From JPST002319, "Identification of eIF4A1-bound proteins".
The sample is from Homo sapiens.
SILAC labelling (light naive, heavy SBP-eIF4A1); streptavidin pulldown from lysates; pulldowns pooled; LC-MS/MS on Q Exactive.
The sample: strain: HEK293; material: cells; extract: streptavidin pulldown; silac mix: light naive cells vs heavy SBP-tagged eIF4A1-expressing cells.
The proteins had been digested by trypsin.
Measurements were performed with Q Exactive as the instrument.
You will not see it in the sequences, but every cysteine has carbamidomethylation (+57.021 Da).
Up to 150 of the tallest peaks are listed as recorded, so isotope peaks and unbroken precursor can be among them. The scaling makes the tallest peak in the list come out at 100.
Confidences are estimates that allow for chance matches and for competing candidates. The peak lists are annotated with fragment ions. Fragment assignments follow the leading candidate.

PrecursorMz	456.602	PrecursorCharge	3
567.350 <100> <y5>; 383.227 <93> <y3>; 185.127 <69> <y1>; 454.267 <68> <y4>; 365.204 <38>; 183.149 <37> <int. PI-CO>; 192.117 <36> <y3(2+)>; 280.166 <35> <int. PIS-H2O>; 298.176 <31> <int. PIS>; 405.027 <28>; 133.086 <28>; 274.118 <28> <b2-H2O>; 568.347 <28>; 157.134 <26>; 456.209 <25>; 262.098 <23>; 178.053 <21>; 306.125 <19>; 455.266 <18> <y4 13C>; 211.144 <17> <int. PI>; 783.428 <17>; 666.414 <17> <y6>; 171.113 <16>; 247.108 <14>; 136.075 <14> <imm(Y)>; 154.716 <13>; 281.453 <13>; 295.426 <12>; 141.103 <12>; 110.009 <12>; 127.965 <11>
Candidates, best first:
1. QYPISLVLAPTR(+10.01) [0.90]
PTMs: a heavy SILAC label on R12; Molecular formula: C57[13C]6H104N12[15N]4O17; Measured neutral mass: 1366.784 Da; Residues the ladder does not order: Q1-L6, P10-T11